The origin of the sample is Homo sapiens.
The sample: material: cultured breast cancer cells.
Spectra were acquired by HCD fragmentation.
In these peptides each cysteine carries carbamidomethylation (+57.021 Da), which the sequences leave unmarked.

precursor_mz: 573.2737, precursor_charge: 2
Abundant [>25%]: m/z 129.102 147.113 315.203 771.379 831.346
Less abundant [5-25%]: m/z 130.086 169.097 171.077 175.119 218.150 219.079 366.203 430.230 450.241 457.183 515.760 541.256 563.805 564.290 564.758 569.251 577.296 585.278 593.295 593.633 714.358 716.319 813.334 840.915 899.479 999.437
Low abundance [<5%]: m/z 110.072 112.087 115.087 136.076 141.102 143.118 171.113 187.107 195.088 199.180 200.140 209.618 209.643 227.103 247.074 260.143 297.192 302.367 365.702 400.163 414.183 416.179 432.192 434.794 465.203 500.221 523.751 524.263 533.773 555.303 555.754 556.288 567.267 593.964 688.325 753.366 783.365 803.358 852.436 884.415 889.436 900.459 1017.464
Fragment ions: y3 at 315.203; y1-H2O at 129.102; b7 at 831.346; y7 at 771.379; y1 at 147.113; y9++ at 515.760; y8++ at 450.241; a2 at 219.079; internal-GHFD at 457.183; b6 at 716.319; y1-NH3 at 130.086; y2 at 218.150; b5 at 569.251; y8 at 899.479; precursor-NH3++ at 564.758; y6 at 714.358; b9 at 999.437; internal-PA at 169.097; y5 at 577.296; b7-H2O at 813.334; a5 at 541.256; y4 at 430.230; y7-H2O at 753.366; internal-PA-CO at 141.102; b4 at 432.192; y3-H2O at 297.192; internal-HFD at 400.163; y2-H2O at 200.140; b7++ at 416.179; internal-GH at 195.088; internal-MK at 260.143; b9++ at 500.221; b4-H2O at 414.183; imm. H at 110.072; a6 at 688.325; b2 at 247.074
Candidate: DMKGHFDPAK (confidence 0.99)
Mods: none; Elemental formula: C50H76N14O15S; Mass error: -0.6 ppm; Intensity explained: 80%; Taxon: Homo sapiens; Observed mass: 1144.533 Da